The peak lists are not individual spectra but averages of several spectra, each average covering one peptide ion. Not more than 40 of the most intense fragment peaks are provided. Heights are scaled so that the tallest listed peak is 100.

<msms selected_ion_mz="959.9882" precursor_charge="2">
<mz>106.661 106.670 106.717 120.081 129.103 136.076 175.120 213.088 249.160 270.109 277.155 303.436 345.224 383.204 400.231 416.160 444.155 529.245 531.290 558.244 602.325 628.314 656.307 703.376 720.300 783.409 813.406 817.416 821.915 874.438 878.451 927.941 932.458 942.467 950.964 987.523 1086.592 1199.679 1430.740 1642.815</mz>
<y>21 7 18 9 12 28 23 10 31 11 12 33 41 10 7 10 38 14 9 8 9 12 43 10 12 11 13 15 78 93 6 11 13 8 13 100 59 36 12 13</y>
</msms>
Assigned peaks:
175.120 → y1
345.224 → y3
531.290 → y5
602.325 → y6
703.376 → y7
817.416 → y8
874.438 → y9
987.523 → y10
1086.592 → y11
1199.679 → y12
1430.740 → y14
1642.815 → y16
821.915 → y16(2+)
878.451 → y17(2+)
277.155 → b2
720.300 → b6
932.458 → b8
813.406 → y16-NH3(2+)
249.160 → a2
213.088 → internal PD
270.109 → internal PDG
444.155 → internal PDGM(carb)
656.307 → internal PDGM(carb)LV
136.076 → Imm-Y
Ranking: {"YLPDGM(carb)LVLGNTAADGIR": "confident"}
Modifications: carbamylation on M6
Molecular formula: C83H135N23O27S
Stretches of unproven order: P3-D4, G5-M6, A14-D15, G16-I17

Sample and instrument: The sample under study is from Escherichia coli. MS2 fragmentation method: HCD.